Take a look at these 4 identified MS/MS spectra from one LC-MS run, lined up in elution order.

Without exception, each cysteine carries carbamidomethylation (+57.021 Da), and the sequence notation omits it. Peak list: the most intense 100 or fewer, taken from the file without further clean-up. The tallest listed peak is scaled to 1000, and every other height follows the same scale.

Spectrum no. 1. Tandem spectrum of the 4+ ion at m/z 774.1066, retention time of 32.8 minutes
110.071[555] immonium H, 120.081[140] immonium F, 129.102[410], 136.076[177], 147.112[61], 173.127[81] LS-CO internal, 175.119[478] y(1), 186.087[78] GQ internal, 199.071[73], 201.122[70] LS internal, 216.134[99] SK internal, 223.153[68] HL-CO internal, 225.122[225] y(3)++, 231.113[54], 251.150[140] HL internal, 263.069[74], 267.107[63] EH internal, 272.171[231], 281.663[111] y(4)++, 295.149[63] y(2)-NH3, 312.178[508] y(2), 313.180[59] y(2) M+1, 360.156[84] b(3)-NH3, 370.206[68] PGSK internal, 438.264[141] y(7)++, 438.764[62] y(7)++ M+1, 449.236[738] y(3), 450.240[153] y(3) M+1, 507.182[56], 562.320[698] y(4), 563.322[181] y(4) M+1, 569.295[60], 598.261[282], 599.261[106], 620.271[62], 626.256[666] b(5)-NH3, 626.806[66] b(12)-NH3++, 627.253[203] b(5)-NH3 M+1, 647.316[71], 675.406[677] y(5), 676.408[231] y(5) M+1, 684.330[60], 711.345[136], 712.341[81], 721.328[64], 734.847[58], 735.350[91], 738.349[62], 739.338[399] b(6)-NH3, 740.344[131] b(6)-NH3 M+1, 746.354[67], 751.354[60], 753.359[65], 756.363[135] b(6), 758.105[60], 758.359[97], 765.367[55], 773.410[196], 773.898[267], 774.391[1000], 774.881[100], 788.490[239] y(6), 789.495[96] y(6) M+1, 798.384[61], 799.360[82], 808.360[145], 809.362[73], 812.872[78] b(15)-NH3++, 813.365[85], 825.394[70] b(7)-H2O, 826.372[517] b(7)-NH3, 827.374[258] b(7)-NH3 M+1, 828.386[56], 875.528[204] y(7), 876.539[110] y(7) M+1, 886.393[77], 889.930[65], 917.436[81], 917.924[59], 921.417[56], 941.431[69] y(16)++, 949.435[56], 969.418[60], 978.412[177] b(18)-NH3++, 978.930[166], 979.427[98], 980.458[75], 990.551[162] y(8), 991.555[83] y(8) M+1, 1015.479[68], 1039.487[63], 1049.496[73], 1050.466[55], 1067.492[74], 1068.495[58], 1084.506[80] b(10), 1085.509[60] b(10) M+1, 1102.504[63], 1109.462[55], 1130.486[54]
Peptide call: QFTEHLSPGSKGQEDSEDMDSLLLHHR
Probability correct: 90%
Alternatives: none
Precursor error: -9.2 ppm | Intensity explained: 61% | Precursor neutral mass: 3092.397 Da

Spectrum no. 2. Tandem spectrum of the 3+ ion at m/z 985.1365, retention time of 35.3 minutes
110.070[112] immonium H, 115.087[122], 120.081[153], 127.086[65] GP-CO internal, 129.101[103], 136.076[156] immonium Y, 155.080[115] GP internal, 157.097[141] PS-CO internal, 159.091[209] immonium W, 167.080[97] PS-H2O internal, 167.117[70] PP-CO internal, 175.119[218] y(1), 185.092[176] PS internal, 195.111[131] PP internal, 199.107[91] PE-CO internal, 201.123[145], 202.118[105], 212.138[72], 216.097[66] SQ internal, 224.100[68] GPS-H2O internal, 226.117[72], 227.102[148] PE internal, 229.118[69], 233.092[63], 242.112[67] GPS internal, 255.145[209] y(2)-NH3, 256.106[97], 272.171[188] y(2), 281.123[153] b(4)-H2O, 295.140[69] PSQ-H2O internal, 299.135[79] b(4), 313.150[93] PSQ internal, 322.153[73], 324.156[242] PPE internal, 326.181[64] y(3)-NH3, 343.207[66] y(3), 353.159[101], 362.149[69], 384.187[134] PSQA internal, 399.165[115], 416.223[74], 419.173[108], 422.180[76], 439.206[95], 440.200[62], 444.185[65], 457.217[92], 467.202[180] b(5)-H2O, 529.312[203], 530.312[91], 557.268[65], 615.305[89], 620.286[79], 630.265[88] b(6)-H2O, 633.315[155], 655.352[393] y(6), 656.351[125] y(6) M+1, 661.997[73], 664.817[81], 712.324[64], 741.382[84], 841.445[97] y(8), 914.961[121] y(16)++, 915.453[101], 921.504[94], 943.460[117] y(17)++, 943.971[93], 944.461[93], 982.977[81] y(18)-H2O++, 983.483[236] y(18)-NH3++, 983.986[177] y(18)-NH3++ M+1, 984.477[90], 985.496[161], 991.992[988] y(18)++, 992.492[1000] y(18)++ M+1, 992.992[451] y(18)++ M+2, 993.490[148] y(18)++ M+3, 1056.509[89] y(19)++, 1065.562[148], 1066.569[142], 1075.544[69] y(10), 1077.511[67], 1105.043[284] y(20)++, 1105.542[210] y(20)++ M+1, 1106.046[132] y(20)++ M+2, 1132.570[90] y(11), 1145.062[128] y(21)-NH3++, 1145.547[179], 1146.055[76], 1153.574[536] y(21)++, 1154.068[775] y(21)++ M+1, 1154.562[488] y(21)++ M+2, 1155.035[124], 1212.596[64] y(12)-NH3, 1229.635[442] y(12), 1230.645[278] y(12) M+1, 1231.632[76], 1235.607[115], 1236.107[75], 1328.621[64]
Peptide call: GGPSWYPPEPGPCWRPGPHSVPSQAPR
Probability correct: 99%
Alternatives: none
Precursor error: -0.0 ppm | Intensity explained: 70% | Precursor neutral mass: 2952.388 Da

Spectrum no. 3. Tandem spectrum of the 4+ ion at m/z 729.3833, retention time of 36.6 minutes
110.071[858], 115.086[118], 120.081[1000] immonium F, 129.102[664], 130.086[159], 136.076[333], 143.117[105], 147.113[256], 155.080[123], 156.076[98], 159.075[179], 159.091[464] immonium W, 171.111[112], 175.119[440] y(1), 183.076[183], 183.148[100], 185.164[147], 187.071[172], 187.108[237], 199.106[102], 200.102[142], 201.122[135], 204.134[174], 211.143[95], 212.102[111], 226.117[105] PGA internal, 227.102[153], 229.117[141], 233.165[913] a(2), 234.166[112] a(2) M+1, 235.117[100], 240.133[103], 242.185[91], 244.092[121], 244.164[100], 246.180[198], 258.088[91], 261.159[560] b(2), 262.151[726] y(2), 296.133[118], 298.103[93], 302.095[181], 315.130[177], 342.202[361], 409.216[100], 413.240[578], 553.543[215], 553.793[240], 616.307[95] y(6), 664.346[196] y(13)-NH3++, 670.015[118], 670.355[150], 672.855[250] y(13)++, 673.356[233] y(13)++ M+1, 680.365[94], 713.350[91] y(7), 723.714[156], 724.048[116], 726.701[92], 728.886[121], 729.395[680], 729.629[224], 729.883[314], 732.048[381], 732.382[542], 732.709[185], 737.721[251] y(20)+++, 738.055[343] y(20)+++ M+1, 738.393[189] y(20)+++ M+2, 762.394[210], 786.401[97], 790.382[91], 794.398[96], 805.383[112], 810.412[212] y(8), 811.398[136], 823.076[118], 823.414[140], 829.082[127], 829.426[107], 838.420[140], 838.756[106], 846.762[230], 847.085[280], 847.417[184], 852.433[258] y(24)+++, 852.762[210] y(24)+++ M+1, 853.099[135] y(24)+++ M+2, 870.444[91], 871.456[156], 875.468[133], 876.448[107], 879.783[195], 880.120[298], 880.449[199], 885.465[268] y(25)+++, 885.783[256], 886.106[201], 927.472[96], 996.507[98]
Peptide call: FLVASADWPERAARPPSPRPPGAPESR
Probability correct: 90%
Alternatives: none
Precursor error: +1.5 ppm | Intensity explained: 32% | Precursor neutral mass: 2913.504 Da

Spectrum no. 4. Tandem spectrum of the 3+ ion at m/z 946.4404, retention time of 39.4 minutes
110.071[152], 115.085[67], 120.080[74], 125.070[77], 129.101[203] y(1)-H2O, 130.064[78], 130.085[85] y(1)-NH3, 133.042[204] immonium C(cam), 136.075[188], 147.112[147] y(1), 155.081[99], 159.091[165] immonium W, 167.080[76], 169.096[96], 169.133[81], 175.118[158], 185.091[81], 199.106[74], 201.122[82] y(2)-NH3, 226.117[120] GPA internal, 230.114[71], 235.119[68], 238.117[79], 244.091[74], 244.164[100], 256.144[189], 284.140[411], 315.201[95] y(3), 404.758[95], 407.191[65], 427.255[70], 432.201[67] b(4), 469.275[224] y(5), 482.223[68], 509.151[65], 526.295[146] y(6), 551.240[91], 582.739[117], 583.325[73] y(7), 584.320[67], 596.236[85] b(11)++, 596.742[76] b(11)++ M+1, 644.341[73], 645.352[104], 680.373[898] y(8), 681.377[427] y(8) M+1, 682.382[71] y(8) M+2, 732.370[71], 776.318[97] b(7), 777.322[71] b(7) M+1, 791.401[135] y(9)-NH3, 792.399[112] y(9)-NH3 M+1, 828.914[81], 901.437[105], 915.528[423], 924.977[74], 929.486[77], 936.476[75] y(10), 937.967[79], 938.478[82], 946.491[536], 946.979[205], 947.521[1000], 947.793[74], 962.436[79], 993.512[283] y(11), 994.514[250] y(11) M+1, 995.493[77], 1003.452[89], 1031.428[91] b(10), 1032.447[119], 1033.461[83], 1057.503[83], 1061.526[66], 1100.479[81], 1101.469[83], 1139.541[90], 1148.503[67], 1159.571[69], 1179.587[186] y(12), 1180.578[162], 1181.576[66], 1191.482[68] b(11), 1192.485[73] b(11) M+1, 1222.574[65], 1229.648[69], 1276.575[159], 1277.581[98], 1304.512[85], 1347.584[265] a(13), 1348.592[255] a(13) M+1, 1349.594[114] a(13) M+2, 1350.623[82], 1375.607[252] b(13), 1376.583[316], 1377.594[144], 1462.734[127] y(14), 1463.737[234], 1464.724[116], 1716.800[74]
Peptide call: MGSRPCSPSACLAPWWGQQPGGPGPAK
Probability correct: 99%
Alternatives: none
Precursor error: -0.1 ppm | Intensity explained: 40% | Precursor neutral mass: 2836.299 Da

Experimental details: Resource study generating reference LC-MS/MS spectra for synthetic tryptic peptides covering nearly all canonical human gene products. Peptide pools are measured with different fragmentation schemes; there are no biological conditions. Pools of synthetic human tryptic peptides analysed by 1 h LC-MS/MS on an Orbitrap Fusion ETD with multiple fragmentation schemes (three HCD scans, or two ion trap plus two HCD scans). How were the ions fragmented? By HCD. Sample: chemically synthesised peptides.